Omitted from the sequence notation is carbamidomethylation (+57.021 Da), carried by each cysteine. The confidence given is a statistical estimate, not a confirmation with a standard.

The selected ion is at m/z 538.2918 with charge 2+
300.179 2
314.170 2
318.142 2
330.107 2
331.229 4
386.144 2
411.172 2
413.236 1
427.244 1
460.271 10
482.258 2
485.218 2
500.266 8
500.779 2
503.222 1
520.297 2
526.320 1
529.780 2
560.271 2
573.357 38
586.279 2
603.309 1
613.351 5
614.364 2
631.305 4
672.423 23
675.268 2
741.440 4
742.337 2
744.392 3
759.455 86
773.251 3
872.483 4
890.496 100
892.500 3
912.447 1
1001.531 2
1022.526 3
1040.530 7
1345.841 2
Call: GQMSVLEALK, 99%
Chemical formula: C46H82N12O15S
Calculated mass: 1074.5743 Da
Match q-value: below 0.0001
Protein match: 40S ribosomal protein S12 (PDIGIT_LOCUS6139, A0A9W4UF03)
Residues: 27-36
Organism: Periconia digitata
Interpreted peaks: 890.496 = y8+; 759.455 = y7+; 573.357 = y5+; 672.423 = y6+; 460.271 = y4+; 331.229 = y3+; 872.483 = y8-H2O+; 741.440 = y7-H2O+; 529.780 = p-NH3++; 485.218 = b5-H2O+; 500.779 = y9-H2O++; 314.170 = internal LEA; 386.144 = b4-H2O+; 1001.531 = y9-NH3+; 912.447 = b9-NH3+; 503.222 = b5+; 413.236 = internal VLEA

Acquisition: The biological material was derived from Periconia digitata. Conditions of this sample: strain: Y3 (CNCM I-4278); material: mycelium. Enzyme: trypsin. MS instrument: timsTOF Pro.